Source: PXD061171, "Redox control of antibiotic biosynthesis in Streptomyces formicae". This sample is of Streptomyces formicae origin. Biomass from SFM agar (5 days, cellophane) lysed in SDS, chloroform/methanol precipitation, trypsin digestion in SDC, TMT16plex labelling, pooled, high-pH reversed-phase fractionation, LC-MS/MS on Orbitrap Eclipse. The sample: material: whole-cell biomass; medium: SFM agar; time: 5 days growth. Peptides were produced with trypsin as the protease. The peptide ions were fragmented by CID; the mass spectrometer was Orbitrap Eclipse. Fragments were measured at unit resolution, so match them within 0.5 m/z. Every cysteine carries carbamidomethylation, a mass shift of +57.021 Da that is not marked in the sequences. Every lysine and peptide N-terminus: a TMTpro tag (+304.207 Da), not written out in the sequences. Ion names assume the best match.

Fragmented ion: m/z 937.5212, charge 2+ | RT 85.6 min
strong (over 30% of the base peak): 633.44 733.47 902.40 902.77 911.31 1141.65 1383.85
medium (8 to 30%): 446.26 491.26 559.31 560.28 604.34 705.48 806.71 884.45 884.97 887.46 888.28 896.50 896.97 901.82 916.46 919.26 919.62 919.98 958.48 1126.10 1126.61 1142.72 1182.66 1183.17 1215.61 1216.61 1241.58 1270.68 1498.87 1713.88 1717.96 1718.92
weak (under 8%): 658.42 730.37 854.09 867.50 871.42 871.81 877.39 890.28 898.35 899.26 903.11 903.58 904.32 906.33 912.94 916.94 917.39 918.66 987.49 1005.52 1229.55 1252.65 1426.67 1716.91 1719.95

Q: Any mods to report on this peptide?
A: None to report.

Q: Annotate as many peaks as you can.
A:
633.44,y5
916.46,y8 +PAD
987.49,y9 +A
1141.65,y11 +PG
1270.68,y12 +E
1383.85,y13 +L
1498.87,y14 +D
491.26,b2 +AD
604.34,b3 +L
733.47,b4 +E
887.46,b6 +PG
958.48,b7 +A
1126.61,b9 +PA
1241.58,b10 +D
730.37,y6-H2O
1252.65,y12-H2O
705.48,a4
1142.72,y11 isotope

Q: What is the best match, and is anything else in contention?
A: ADLEPGAPADFVLVR - 99%

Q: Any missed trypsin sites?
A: Missed cleavages: none.

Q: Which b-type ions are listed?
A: b2, b3, b4, b6, b7, b9 and b10.

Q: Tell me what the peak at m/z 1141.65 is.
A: At m/z 1141.65 the ion is y11, which denotes the last 11 residues (PGAPADFVLVR), charge 1+.

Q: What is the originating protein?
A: Cytosine deaminase (KY5_6834c, A0A291QJV0), residues 387 to 401.